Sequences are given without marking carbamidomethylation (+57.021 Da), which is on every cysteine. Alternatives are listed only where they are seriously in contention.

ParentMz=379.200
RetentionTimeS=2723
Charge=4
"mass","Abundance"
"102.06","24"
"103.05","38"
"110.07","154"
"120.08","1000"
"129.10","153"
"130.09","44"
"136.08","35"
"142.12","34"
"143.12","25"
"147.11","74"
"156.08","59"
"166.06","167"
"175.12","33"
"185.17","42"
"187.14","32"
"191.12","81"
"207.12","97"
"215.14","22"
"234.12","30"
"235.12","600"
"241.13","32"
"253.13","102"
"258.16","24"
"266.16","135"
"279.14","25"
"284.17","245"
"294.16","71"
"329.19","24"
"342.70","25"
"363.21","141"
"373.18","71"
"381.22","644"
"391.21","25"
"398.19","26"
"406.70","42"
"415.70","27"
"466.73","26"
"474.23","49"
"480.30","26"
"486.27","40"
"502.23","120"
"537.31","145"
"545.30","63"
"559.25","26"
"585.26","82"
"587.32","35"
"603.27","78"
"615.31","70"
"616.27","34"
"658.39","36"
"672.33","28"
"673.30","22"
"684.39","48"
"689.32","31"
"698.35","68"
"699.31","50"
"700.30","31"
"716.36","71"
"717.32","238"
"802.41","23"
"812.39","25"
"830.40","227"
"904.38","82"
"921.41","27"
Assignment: LTRDETNFGVPHK
Assignment confidence: 0.99
Elemental formula: C66H104N20O21; Backbone bonds with an ion: 10 of 12; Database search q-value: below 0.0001; Protein: Small ribosomal subunit protein RACK1 (DPMN_025472, A0A9D4LPD0); Protein positions: 41-53; Precursor neutral mass: 1512.771 Da; Order not fixed by the main ion series: L1-T2, R3-D4
Annotation:
102.06  imm(E)
110.07  imm(H)
120.08  imm(F)
129.10  y1-H2O
130.09  y1-NH3
147.11  y1
187.14  a2
191.12  y3^2
207.12  internal PH-CO
215.14  b2
235.12  internal PH
258.16  internal TR
266.16  y2-H2O
284.17  y2
342.70  y6^2
363.21  y3-H2O
373.18  internal TRD
381.22  y3
391.21  y7-NH3^2
406.70  b7-H2O^2
415.70  b7^2
480.30  y4
486.27  b4
502.23  internal TRDE
537.31  y5
615.31  b5
684.39  y6
698.35  b6-H2O
716.36  b6
802.41  a7
812.39  b7-H2O
830.40  b7

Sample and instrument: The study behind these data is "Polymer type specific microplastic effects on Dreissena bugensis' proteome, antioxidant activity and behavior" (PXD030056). The sample was sourced from Dreissena rostriformis bugensis. Digestion was done with trypsin. The mass spectrometer used for acquisition was Q Exactive HF-X.